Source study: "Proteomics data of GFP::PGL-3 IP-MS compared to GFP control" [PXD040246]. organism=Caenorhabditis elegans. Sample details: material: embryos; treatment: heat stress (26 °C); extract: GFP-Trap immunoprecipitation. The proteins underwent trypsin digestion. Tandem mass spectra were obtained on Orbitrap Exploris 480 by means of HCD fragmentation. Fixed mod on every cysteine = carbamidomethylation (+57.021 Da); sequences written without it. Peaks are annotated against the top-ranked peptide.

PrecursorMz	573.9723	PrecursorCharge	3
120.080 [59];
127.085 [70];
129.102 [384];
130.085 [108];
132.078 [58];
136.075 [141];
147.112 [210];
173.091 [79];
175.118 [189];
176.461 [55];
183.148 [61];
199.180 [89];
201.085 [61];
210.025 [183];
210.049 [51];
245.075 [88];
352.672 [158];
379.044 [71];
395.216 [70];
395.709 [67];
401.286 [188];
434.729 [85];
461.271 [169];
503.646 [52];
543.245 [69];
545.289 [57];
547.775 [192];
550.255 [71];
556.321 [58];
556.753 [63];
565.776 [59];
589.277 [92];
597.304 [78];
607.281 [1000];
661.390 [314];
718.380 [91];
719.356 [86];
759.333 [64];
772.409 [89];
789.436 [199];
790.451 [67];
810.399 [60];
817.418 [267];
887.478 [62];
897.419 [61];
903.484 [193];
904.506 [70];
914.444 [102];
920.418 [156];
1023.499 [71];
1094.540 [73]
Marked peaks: 147.112 = y1 +K | 461.271 = y4 +NSI | 661.390 = y6 +SI | 789.436 = y7 +Q | 903.484 = y8 +N | 550.255 = b6 | 607.281 = b7 +G | 352.672 = b8++ +P | 817.418 = b9 +I | 129.102 = y1-H2O | 130.085 = y1-NH3 | 772.409 = y7-NH3 | 589.277 = b7-H2O | 914.444 = b10-NH3 | 136.075 = immonium Y
Top candidate: KGSYGGGPINQSINSIK
Match probability: 99%
PTMs: none; Elemental formula: C74H122N22O25; Monoisotopic mass: 1718.8951 Da; Matched intensity: 54%; Backbone bonds with an ion: 8 of 16; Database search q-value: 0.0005; Protein match: Nucleolar protein dao-5 (dao-5, Q9XVS4); Residues: 949-965; Measured neutral mass: 1718.895 Da; Residues the ladder does not order: K1-G6, S12-I13, N14-I16